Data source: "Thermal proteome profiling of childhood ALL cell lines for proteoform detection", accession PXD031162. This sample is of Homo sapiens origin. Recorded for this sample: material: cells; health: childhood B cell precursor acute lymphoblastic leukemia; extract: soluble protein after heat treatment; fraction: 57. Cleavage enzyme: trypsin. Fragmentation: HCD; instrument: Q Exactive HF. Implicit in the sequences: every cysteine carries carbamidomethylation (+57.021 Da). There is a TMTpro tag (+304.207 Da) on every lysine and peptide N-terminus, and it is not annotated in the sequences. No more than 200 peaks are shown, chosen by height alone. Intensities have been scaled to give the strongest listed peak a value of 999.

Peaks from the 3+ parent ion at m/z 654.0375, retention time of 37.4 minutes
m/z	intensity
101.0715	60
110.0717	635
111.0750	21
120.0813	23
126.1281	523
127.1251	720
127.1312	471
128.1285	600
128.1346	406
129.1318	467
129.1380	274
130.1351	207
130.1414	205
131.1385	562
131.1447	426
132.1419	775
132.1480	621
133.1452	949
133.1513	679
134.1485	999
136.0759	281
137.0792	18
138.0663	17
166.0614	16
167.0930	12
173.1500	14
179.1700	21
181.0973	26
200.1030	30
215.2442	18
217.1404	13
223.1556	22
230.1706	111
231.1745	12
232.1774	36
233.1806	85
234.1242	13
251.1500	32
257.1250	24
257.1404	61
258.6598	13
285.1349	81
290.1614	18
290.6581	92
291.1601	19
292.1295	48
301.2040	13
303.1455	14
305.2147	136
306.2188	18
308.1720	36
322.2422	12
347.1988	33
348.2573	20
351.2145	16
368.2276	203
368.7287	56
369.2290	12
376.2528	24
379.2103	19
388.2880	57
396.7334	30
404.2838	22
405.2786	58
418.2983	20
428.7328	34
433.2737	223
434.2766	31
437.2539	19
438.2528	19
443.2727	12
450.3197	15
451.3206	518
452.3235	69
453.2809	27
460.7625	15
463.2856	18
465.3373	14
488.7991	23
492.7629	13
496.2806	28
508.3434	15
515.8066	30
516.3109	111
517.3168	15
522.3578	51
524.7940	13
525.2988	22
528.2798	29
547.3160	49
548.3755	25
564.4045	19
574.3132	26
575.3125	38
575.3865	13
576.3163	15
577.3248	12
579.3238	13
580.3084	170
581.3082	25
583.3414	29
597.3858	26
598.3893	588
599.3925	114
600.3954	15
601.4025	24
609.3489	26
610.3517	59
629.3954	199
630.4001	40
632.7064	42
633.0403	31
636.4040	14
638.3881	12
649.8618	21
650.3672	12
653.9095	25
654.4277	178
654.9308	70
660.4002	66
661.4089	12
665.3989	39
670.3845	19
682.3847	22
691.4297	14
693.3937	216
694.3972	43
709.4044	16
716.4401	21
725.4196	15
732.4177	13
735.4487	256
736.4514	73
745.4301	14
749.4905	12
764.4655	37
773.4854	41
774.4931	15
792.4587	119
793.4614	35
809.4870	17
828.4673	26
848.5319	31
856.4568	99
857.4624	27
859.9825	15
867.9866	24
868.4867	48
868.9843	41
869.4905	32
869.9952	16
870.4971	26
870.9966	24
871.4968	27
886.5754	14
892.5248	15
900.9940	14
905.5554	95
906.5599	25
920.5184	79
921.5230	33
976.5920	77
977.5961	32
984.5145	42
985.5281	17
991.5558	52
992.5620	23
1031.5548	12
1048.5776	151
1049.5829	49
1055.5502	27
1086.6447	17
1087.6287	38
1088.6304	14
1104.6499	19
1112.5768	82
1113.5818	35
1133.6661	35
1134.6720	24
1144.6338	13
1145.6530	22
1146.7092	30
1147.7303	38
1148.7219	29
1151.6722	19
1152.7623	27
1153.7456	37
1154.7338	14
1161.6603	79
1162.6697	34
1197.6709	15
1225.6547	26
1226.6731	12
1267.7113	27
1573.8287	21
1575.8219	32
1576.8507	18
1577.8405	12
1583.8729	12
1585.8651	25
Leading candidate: QM(ox)LYQAGLHFK
Probability: 0.99
Lower-ranked matches: none
Mods: oxidation on M2 | Formula: C78[13C]14H144N18[15N]4O22S | Mass error: +0.5 ppm | Intensity explained: 84% | Backbone bonds with an ion: 10 of 10 | Protein match: Beta-mannosidase (MANBA, O00462) | Position in protein: 594-604 | Order not fixed by the main ion series: none
Marked peaks: 451.3206: y1, 598.3893: y2, 735.4487: y3, 368.2276: y3(2+), 848.5319: y4, 905.5554: y5, 453.2809: y5(2+), 976.5920: y6, 488.7991: y6(2+), 1104.6499: y7, 1267.7113: y8, 433.2737: b1, 580.3084: b2, 693.3937: b3, 856.4568: b4, 984.5145: b5, 1055.5502: b6, 1112.5768: b7, 1225.6547: b8, 1087.6287: y7-NH3, 682.3847: y9-NH3(2+), 516.3109: b2-CH4SO, 629.3954: b3-CH4SO, 792.4587: b4-CH4SO, 920.5184: b5-CH4SO, 991.5558: b6-CH4SO, 1048.5776: b7-CH4SO, 1161.6603: b8-CH4SO, 405.2786: a1, 665.3989: a3, 828.4673: a4, 1197.6709: a8, 632.7064: p-CH4SO(3+), 200.1030: int(QA), 223.1556: int(LH-CO), 251.1500: int(LH), 257.1250: int(QAG), 257.1404: int(HF-CO), 285.1349: int(HF), 292.1295: int(YQ), 308.1720: int(GLH), 379.2103: int(AGLH), 101.0715: Q immonium, 110.0717: H immonium, 120.0813: F immonium, 136.0759: Y immonium, 305.2147: whole tag, 126.1281: reporter, 127.1251: reporter, 127.1312: reporter, 128.1285: reporter, 128.1346: reporter, 129.1318: reporter, 129.1380: reporter, 130.1351: reporter, 130.1414: reporter, 131.1385: reporter, 131.1447: reporter, 132.1419: reporter, 132.1480: reporter, 133.1452: reporter, 133.1513: reporter, 134.1485: reporter, 111.0750: H immonium iso1, 137.0792: Y immonium iso1, 306.2188: whole tag iso1, 368.7287: y3(2+) iso1, 369.2290: y3(2+) iso2, 434.2766: b1 iso1, 452.3235: y1 iso1, 517.3168: b2-CH4SO iso1, 581.3082: b2 iso1, 599.3925: y2 iso1, 600.3954: y2 iso2, 630.4001: b3-CH4SO iso1, 633.0403: p-CH4SO(3+) iso1, 694.3972: b3 iso1, 736.4514: y3 iso1, 793.4614: b4-CH4SO iso1, 857.4624: b4 iso1, 906.5599: y5 iso1, 921.5230: b5-CH4SO iso1, 977.5961: y6 iso1, 992.5620: b6-CH4SO iso1, 1049.5829: b7-CH4SO iso1, 1088.6304: y7-NH3 iso1, 1113.5818: b7 iso1, 1162.6697: b8-CH4SO iso1